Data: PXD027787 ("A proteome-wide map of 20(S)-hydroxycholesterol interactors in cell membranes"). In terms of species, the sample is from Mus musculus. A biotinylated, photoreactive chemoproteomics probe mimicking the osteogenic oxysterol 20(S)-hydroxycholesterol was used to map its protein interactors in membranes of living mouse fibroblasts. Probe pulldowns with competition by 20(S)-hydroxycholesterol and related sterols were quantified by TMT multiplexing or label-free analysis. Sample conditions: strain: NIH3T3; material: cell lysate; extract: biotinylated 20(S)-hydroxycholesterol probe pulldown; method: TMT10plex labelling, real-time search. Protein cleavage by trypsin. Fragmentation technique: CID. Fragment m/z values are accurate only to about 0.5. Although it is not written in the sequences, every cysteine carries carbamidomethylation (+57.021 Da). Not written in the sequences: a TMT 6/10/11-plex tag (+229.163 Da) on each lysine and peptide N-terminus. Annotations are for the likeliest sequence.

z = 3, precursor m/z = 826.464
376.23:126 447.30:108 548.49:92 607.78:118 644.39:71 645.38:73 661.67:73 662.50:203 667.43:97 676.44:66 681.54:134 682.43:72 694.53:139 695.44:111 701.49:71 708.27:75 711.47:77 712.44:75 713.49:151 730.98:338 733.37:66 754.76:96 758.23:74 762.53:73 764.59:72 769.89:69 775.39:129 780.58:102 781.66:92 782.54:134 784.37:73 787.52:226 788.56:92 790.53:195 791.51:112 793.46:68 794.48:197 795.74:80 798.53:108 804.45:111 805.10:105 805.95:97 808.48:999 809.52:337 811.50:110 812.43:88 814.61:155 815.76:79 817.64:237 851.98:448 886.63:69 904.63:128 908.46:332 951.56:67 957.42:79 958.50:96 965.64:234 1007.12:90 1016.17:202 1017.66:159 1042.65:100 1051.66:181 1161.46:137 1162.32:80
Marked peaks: y(1) +K 376.23 | y(2) +A 447.30 | y(3) +T 548.49 | y(4) +N 662.50 | y(5) +L 775.39 | y(6) +E 904.63 | y(7) +L 1017.66 | b(4) 676.44 | b(5) +N 790.53 | b(9)++ 607.78 | b(10)++ +F 681.54 | b(11)++ +V 730.98 | b(12)++ +L 787.52 | b(13)++ +E 851.98 | b(14)++ +L 908.46 | b(15)++ +N 965.64 | b(16)++ +T 1016.17 | b(17)++ +A 1051.66 | y(4)-H2O 644.39 | y(4)-NH3 645.38 | y(6)-H2O 886.63 | b(16)-H2O++ 1007.12 | b(17)-H2O++ 1042.65 | a(5) 762.53 | b(5) isotope 791.51
Possible sequences:
- LLGYNTHADFVLELNTAK 99%
Elemental formula: C108[13C]8H183N25[15N]2O32; Share of listed intensity explained: 44%; From protein: Neurolysin, mitochondrial (Nln, Q91YP2); Species: Mus musculus; Neutral mass: 2476.370 Da